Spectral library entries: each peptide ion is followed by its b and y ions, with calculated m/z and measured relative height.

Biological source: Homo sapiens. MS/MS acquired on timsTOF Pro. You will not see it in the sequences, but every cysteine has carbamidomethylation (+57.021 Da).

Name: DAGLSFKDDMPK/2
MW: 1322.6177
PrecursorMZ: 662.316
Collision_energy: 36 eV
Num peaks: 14
244.093 495 b3
244.166 999 y2
375.206 477 y3
444.209 247 b5
490.233 376 y4
591.277 458 b6
605.260 522 y5
733.355 477 y6
834.399 312 b8
880.423 440 y7
949.426 211 b9
967.455 532 y8
1080.467 495 b10
1080.539 110 y9

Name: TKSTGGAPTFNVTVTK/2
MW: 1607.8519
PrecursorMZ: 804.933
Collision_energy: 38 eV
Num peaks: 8
230.150 999 b2
248.160 746 y2
418.230 831 b4
448.277 361 y4
475.251 566 b5
532.273 686 b6
801.410 289 b9
1006.557 325 y9

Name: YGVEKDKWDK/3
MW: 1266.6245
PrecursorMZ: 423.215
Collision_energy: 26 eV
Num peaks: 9
448.219 414 y3
474.743 555 y7^2
524.277 999 y8^2
552.788 585 y9^2
576.314 212 y4
691.341 515 y5
819.436 464 y6
820.420 282 b7
948.479 454 y7

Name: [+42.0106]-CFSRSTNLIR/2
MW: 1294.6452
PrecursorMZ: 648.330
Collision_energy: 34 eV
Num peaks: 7
288.203 418 y2
401.287 999 y3
515.330 656 y4
781.330 611 b6
895.373 775 b7
1093.611 656 y9
1121.541 343 b9

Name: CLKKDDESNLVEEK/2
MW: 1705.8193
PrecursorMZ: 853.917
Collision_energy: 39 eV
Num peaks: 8
274.122 999 b2
405.198 957 y3
504.266 155 y4
731.393 661 y6
760.366 478 b6
1062.495 295 y9
1177.522 169 y10
1431.678 155 b12

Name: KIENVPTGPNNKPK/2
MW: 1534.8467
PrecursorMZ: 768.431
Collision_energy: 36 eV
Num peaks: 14
244.166 509 y2
372.261 689 y3
485.272 250 b4
486.303 589 y4
584.340 999 b5
681.393 230 b6
697.399 260 y6
754.421 370 y7
782.441 390 b7
855.468 390 y8
952.521 679 y9
1051.589 230 y10
1165.632 370 y11
1294.675 460 y12